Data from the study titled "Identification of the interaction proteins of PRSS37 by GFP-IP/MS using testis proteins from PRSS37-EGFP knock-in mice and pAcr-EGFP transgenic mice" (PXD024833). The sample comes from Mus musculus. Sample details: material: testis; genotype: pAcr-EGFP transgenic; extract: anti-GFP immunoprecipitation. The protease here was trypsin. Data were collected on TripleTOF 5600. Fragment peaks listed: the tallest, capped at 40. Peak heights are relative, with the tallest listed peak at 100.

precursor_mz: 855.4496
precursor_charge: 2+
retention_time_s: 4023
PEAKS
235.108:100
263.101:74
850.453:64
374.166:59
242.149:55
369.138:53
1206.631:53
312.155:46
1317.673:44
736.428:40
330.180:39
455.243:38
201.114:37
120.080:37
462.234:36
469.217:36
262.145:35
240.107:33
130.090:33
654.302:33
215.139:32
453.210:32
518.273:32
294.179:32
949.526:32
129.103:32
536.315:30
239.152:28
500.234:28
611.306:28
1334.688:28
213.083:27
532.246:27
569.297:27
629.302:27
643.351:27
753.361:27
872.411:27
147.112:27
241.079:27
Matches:
1. DFLQEQVNSLELFK [0.99]
Chemical formula: C78H120N18O25 | Monoisotopic mass: 1708.8672 Da | Precursor mass error: +10.2 ppm | Share of listed intensity explained: 37% | Cleavages seen: 8 of 13 | Protein match: Coiled-coil domain-containing protein 171 (Ccdc171, E9Q1U1) | Precursor neutral mass: 1708.885 Da | Order taken from the database: D1-F2, E5-Q6, S9-L12
Annotated peaks: a2 (235.108), b2 (263.101), y7 (850.453), y10 (1206.631), y11-NH3 (1317.673), y6 (736.428), imm(F) (120.080), y2 (294.179), y8 (949.526), y1-H2O (129.103), y11 (1334.688), y1 (147.112)